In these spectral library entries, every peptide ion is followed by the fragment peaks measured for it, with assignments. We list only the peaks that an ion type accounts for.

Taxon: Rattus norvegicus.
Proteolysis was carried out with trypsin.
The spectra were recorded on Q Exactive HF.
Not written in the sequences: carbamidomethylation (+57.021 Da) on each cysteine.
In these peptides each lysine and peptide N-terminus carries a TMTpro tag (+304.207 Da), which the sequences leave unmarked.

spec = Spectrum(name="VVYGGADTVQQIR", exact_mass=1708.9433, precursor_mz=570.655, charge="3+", peak_list=[(136.076, 77, "immonium Y"), (158.092, 4, "y1-NH3+"), (175.119, 21, "y1+"), (186.087, 4, "internal-GGA"), (189.087, 3, "internal-DT-CO"), (199.071, 4, "internal-DT-H2O"), (217.082, 5, "internal-DT"), (221.092, 5, "internal-YG"), (228.134, 3, "internal-VQ"), (244.093, 4, "internal-GAD"), (257.125, 4, "internal-QQ"), (271.176, 3, "y2-NH3+"), (278.114, 6, "internal-YGG"), (288.203, 9, "y2+"), (301.114, 6, "internal-GGAD"), (305.215, 13, "tag ion"), (376.288, 13, "a1+"), (399.235, 3, "y3-NH3+"), (404.283, 58, "b1+"), (416.262, 16, "y3+"), (475.356, 5, "a2+"), (503.352, 100, "b2+"), (526.310, 5, "y4-H2O+"), (527.292, 9, "y4-NH3+"), (544.321, 62, "y4+"), (638.421, 5, "a3+"), (643.389, 34, "y5+"), (666.415, 30, "b3+"), (723.437, 28, "b4+"), (744.436, 40, "y6+"), (780.458, 50, "b5+"), (823.500, 4, "a6+"), (841.449, 11, "y7-H2O+"), (851.495, 12, "b6+"), (859.464, 41, "y7+"), (930.502, 7, "y8+"), (966.523, 12, "b7+"), (969.511, 4, "y9-H2O+"), (987.522, 9, "y9+"), (1026.532, 8, "y10-H2O+"), (1044.544, 20, "y10+"), (1049.560, 8, "b8-H2O+"), (1067.570, 7, "b8+")])
Est. probability: 99%

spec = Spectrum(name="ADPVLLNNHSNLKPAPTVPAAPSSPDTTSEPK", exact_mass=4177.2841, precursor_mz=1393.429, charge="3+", peak_list=[(305.215, 11, "tag ion"), (376.251, 10, "b1+"), (451.320, 5, "y1+"), (491.279, 83, "b2+"), (548.373, 100, "y2+"), (659.404, 8, "y3-H2O+"), (677.416, 9, "y3+"), (687.400, 16, "b4+"), (747.471, 5, "internal-SNLK"), (764.448, 18, "y4+"), (800.484, 17, "b5+"), (865.495, 10, "y5+"), (913.568, 11, "b6+"), (966.543, 22, "y6+"), (1178.623, 38, "y8+"), (1265.656, 10, "y9+"), (1431.729, 5, "y11-H2O+"), (1449.739, 68, "y11+"), (1520.777, 12, "y12+"), (1670.856, 5, "y14-H2O+"), (1688.867, 62, "y14+"), (1986.036, 11, "y17+"), (2008.135, 14, "b13-NH3+"), (2154.126, 11, "y19+"), (2176.225, 8, "b15-NH3+"), (2374.337, 17, "b17-NH3+"), (2473.403, 25, "b18-NH3+"), (2586.439, 5, "y20+"), (2658.504, 14, "b20+"), (2729.541, 21, "b21+"), (3688.004, 13, "y30+"), (4178.271, 61, "precursor+")])
Est. probability: 99%